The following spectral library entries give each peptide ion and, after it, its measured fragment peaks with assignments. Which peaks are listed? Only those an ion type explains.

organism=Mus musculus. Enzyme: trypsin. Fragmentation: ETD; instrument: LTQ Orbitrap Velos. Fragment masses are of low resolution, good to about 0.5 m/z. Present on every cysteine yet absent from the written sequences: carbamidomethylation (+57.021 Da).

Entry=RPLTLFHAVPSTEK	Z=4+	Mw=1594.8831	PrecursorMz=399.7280
260.2:29 "z2"
271.3:43 "c2"
361.3:19 "z3"
427.1:19 "z8^2"
441.9:100 "c7^2"
485.3:69 "c4"
556.9:62 "z10^2"
575.7:32 "c10^2"
598.4:50 "c5"
607.4:38 "z11^2"
619.0:53 "c11^2"
644.4:24 "z6"
664.0:51 "z12^2"
669.5:95 "c12^2"
712.4:25 "z13^2"
715.4:71 "z7"
734.0:87 "c13^2"
1236.7:12 "c11"
$$$$
Est. probability: 99%